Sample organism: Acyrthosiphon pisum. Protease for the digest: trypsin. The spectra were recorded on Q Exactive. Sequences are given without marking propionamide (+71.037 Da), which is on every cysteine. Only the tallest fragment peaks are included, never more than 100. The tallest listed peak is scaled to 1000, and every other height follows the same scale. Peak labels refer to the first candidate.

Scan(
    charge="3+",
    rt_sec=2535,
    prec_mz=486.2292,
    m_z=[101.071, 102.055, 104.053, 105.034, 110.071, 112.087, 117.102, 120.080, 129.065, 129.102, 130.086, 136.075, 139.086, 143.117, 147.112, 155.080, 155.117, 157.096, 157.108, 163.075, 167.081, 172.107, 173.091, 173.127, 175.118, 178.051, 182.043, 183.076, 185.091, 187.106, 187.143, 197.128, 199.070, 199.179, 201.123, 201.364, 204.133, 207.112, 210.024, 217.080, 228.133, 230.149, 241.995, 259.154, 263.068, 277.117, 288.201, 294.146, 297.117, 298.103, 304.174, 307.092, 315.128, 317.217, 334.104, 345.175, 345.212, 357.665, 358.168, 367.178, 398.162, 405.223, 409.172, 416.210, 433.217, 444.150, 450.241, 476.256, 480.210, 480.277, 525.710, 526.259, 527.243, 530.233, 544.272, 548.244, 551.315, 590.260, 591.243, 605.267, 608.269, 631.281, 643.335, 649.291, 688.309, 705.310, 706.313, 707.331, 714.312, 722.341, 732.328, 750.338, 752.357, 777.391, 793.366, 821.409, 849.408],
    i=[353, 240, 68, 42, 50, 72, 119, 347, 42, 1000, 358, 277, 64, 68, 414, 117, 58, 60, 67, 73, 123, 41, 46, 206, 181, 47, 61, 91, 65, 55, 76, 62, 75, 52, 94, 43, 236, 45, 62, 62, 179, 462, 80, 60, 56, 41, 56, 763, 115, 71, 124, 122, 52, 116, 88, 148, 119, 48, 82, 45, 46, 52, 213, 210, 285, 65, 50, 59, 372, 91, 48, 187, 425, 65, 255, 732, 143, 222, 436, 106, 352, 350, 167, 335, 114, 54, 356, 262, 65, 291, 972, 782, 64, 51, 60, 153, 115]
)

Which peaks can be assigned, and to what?
147.112 y1 +K
294.146 y2 +M(ox)
409.172 y3 +D
480.210 y4 +A
608.269 y5 +Q
707.331 y6 +V
304.174 b2 +RF
433.217 b3 +E
548.244 b4 +D
649.291 b5 +T
750.338 b6 +T
849.408 b7 +V
129.102 y1-H2O
130.086 y1-NH3
230.149 y2-CH4SO
277.117 y2-NH3
345.175 y3-CH4SO
416.210 y4-CH4SO
544.272 y5-CH4SO
590.260 y5-H2O
591.243 y5-NH3
643.335 y6-CH4SO
530.233 b4-H2O
631.281 b5-H2O
732.328 b6-H2O
405.223 a3
722.341 a6
821.409 a7
173.127 int TV-CO
199.070 int DT-H2O
201.123 int TV
217.080 int DT
228.133 int VQ
263.068 int DM(ox)
315.128 int QAD
334.104 int ADM(ox)
101.071 imm. Q
102.055 imm. E
104.053 imm. M
112.087 imm. R-NH3
120.080 imm. F

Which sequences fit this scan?
RFEDTTVQADM(ox)K
ID confidence: near certain, 99%
Close rivals: none

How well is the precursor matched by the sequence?
We calculate m/z 486.2294, so the error is -0.4 ppm.

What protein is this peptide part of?
Heat shock 70 kDa protein cognate 4 (A0A8R2A6W2), residues 78 to 89.

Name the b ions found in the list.
b2, b3, b4, b5, b6 and b7.